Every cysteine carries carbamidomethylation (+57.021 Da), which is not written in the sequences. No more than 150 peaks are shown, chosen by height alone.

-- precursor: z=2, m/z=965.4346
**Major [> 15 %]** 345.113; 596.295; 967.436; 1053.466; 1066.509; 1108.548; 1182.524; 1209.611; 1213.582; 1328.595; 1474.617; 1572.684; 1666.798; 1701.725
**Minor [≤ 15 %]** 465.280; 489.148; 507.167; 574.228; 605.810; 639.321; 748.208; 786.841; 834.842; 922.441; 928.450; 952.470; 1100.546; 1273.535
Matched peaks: 1701.725 -> b15, 1066.509 -> b10, 1572.684 -> b14, 1213.582 -> b11, 967.436 -> b9, 1328.595 -> b12, 489.148 -> internal-DEDE, 786.841 -> b14++
Hits:
#1 NNAGYPHNVVFDEDEIP | strong
Modifications: none; Chemical formula: C85H120N22O30; Cleavages seen: 6 of 16; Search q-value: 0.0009; Organism: Arabidopsis thaliana; Termini: one end was not made by the enzyme; Residues whose order the peaks leave open: N1-V9, E13-D14, I16-P17

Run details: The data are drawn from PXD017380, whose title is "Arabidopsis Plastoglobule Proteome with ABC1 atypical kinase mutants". Biological source: Arabidopsis thaliana. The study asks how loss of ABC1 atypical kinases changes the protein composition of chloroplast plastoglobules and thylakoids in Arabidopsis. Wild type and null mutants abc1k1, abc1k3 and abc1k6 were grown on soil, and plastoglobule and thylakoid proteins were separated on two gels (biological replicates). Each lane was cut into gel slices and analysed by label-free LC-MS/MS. Cleavage enzyme: trypsin. The instrument in this experiment was Q Exactive.